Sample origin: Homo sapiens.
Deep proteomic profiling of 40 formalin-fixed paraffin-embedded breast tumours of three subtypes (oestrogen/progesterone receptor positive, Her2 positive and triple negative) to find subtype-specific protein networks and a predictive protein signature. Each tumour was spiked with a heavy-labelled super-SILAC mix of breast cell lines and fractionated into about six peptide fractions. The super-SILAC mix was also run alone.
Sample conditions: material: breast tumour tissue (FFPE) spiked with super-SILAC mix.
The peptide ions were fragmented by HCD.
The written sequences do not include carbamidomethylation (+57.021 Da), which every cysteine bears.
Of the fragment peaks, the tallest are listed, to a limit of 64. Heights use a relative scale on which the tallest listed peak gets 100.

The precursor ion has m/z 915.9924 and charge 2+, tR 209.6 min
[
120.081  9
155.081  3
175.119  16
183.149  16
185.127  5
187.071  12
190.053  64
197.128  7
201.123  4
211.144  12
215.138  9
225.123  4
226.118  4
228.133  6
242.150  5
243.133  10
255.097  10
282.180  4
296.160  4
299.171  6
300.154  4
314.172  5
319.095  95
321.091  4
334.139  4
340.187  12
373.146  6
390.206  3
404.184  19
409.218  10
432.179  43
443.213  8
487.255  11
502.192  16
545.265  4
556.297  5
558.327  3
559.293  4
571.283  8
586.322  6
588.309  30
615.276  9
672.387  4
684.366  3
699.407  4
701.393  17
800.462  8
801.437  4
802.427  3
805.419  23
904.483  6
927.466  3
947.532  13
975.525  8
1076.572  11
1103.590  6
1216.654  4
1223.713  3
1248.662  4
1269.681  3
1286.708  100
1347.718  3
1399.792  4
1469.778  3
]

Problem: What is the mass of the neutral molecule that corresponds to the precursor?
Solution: 1829.970 Da, found by subtracting 1.00728 from the m/z and multiplying the difference by 2.

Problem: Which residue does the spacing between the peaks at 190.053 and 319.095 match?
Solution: The match is glutamate (E): gap 129.042, residue mass 129.043.

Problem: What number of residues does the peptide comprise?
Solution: The peptide is 15 residues long.

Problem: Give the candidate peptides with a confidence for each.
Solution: (ac)-M(ox)ELIPIEFVLPTSQR - confident, 99%

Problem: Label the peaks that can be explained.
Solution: 1286.708 -> y11 | 319.095 -> b2 | 190.053 -> b1 | 432.179 -> b3 | 588.309 -> y5 | 404.184 -> a3 | 701.393 -> y6 | 175.119 -> y1 | 183.149 -> IP-CO internal | 947.532 -> y8 | 340.187 -> PIE internal | 211.144 -> IP internal | 487.255 -> PIEF internal | 1076.572 -> y9 | 243.133 -> EL internal | 255.097 -> b2-CH4SO | 120.081 -> Imm-F | 215.138 -> EL-CO internal | 800.462 -> y7 | 571.283 -> y5-NH3 | 586.322 -> y10-H2O 2+ | 545.265 -> b4 | 1399.792 -> y12 | 699.407 -> PIEFVL internal | 225.123 -> EL-H2O internal | 1269.681 -> y11-NH3 | 684.366 -> y6-NH3 | 390.206 -> y3

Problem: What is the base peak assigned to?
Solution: That peak, m/z 1286.708, is y11: the last 11 residues (PIEFVLPTSQR), charge 1+.

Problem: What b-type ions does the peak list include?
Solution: b1, b2, b3 and b4.

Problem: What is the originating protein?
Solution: Phosphatidylinositol 4,5-bisphosphate 3-kinase catalytic subunit gamma isoform (PIK3CG, P48736), residues 35 to 49.